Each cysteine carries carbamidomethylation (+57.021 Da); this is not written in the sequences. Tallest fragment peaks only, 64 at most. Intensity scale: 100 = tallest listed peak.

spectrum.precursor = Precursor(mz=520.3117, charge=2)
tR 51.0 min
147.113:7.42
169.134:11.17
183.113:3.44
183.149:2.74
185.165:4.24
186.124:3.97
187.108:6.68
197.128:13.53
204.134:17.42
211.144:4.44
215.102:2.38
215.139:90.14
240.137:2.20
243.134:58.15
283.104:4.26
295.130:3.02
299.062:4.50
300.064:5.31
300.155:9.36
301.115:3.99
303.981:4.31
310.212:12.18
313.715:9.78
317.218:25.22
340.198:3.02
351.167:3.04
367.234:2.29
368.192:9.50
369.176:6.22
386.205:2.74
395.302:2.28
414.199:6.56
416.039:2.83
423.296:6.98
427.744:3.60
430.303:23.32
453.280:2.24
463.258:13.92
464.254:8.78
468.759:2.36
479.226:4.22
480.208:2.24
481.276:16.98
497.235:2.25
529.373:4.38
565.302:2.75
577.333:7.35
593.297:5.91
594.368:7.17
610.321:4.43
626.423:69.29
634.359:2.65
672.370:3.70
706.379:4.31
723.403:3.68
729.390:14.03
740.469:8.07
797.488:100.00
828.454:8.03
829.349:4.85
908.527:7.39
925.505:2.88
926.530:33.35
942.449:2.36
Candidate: LEGNPVILGK
Assignment confidence: very strong
PTMs: none
Molecular formula: C47H82N12O14
Calculated mass: 1038.6073 Da
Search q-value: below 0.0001
Protein match: Mimecan (OGN, P19879)
Stretches of unproven order: none
Interpreted peaks: 147.113 y1; 169.134 PV-CO internal; 186.124 y2-H2O; 187.108 y2-NH3; 197.128 PV internal; 204.134 y2; 215.139 a2; 243.134 b2; 283.104 EGN-H2O internal; 300.155 b3; 301.115 EGN internal; 313.715 y6^2; 317.218 y3; 368.192 GNPV internal; 386.205 a4; 414.199 b4; 423.296 PVIL internal; 430.303 y4; 529.373 y5; 593.297 b6-NH3; 610.321 b6; 626.423 y6; 706.379 b7-NH3; 723.403 b7; 740.469 y7; 797.488 y8; 908.527 y9-H2O; 926.530 y9
Further peaks fit a co-eluting peptide: IPVGPETLGR, charge 2, m/z 519.80; its peaks: 211.144 b2; 310.212 b3; 367.234 b4; 672.370 y6; 729.390 y7; 828.454 y8; 925.505 y9

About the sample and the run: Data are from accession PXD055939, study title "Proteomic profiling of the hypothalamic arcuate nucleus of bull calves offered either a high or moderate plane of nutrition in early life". Sample origin: Bos taurus. Sample conditions: material: hypothalamic arcuate nucleus. The proteins underwent trypsin digestion. Instrument used: Q Exactive HF. Fragmentation used: HCD.